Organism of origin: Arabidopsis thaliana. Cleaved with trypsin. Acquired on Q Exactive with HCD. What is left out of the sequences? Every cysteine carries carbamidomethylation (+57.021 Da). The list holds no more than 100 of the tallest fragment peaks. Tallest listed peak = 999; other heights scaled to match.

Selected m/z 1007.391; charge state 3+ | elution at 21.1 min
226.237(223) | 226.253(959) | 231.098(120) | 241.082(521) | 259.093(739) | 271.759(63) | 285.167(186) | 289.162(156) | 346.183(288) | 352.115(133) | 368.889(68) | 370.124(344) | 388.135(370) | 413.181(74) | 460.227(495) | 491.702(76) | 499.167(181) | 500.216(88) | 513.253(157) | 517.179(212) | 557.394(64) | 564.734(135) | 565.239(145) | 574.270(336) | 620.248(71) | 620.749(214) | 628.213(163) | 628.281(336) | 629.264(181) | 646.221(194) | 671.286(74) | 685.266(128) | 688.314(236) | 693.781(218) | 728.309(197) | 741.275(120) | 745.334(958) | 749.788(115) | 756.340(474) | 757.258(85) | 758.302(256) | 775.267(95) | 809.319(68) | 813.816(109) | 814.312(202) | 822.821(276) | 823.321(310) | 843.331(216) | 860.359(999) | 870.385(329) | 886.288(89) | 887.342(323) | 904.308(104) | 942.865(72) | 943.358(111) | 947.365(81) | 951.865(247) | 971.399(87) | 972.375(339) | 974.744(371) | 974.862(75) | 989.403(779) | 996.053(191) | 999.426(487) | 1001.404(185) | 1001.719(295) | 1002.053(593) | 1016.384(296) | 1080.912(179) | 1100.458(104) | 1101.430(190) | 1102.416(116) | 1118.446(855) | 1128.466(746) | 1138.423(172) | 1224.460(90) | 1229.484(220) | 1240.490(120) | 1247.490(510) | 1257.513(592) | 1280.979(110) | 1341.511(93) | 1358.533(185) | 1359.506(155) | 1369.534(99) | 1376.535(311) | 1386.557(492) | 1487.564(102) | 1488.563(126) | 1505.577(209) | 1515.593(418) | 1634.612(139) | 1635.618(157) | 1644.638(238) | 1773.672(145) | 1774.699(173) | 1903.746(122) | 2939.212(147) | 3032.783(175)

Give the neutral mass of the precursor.
That works out to 3019.151 Da: (m/z − 1.00728) × 3.

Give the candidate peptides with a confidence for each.
RQNNDQNEEEEEEEEEEDGNNNGNR (prob. 0.99)

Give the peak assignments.
int. EE-28	231.098
int. EE-18	241.082
int. EE	259.093
b2	285.167
y2	289.162
y3	346.183
int. EEE-18	370.124
int. EEE	388.135
y4	460.227
b8-17^2	491.702
b8^2	500.216
b4	513.253
int. EEEE	517.179
b9^2	564.734
b9^2 iso1	565.239
y5	574.270
b10-18^2	620.248
b10-17^2	620.749
b5	628.281
b10^2	629.264
y6-17	671.286
b11-17^2	685.266
y6	688.314
b11^2	693.781
y7-17	728.309
y7	745.334
b12-17^2	749.788
b6	756.340
b12^2	758.302
b13-18^2	813.816
b13-17^2	814.312
b13^2	822.821
b13^2 iso1	823.321
y8-17	843.331
y8	860.359
b7	870.385
b14^2	887.342
b15-18^2	942.865
b15-17^2	943.358
b15^2	951.865
y9-18	971.399
y9-17	972.375
y9	989.403
b8	999.426
p-17^3	1001.719
p-17^3 iso1	1002.053
b16^2	1016.384
b17^2	1080.912
y10-17	1101.430
y10	1118.446
b9	1128.466
b18^2	1138.423
y11-18	1229.484
b10-17	1240.490
y11	1247.490
b10	1257.513
b21^2	1280.979
y12-18	1358.533
y12-17	1359.506
b11-17	1369.534
y12	1376.535
b11	1386.557
y13-18	1487.564
y13-18 iso1	1488.563
y13	1505.577
b12	1515.593
y14	1634.612
y14 iso1	1635.618
b13	1644.638
b14	1773.672

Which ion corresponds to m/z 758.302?
The peak at m/z 758.302 is b12^2: the first 12 residues (RQNNDQNEEEEE), charge 2+.

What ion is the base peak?
m/z 860.359 represents y8, namely the last 8 residues (DGNNNGNR), charge 1+.

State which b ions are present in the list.
b2, b4, b5, b6, b7, b8, b9, b10, b11, b12, b13, b14, b15, b16, b17, b18 and b21.